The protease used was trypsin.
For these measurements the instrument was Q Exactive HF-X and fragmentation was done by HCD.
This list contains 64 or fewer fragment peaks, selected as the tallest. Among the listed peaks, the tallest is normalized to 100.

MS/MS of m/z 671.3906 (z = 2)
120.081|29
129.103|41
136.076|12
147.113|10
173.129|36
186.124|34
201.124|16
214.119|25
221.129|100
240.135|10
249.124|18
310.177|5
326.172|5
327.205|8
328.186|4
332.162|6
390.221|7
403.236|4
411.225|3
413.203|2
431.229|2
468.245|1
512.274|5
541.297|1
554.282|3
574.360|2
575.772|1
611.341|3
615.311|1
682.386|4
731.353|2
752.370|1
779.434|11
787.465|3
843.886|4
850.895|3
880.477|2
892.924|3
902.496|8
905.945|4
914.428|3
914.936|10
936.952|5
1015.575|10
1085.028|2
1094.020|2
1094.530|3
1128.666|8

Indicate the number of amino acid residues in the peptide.
12 amino acid residues.

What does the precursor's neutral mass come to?
By the relation M = (m/z − 1.00728) × 2, M is 1340.767 Da.

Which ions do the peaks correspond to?
147.113  y1
574.360  y5
787.465  y7
902.496  y8
1015.575  y9
1128.666  y10
214.119  b2
327.205  b3
129.103  y1-18
310.177  b3-17
186.124  a2

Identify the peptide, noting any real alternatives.
NVIIDNVNSLIK (confident)

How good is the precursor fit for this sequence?
Referenced to the computed m/z of 671.3905, the error is +0.2 ppm.